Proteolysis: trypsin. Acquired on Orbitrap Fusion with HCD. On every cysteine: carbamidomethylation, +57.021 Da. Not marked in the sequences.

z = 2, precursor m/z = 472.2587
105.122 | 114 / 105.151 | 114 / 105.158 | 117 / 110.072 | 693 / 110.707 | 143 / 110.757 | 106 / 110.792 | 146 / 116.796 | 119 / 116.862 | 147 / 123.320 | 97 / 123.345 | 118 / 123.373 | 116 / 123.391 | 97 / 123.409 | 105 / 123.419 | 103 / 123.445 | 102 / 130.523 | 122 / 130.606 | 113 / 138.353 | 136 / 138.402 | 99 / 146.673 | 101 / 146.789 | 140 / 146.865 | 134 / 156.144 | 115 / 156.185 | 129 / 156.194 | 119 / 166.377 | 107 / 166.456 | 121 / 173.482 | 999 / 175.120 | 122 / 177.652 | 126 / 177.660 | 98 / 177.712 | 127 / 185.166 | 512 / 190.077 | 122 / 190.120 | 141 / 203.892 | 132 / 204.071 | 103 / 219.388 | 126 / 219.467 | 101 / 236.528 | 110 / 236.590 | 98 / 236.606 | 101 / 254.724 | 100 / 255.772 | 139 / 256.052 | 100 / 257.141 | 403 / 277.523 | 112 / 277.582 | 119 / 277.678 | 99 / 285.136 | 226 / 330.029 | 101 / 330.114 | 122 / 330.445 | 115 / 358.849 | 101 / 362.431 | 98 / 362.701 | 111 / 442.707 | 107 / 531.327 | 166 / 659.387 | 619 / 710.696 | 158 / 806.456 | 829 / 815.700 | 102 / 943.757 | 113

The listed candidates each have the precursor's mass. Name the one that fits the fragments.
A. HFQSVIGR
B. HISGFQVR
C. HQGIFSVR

The peptide is HFQSVIGR (A). Number of matched b and y ions: 5 for A, 2 for B and 2 for C.

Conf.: confident, 98%
Fragment matches: y1 (175.120), y5 (531.327), y6 (659.387), y7 (806.456), b2 (285.136), a2 (257.141), imm. H (110.072)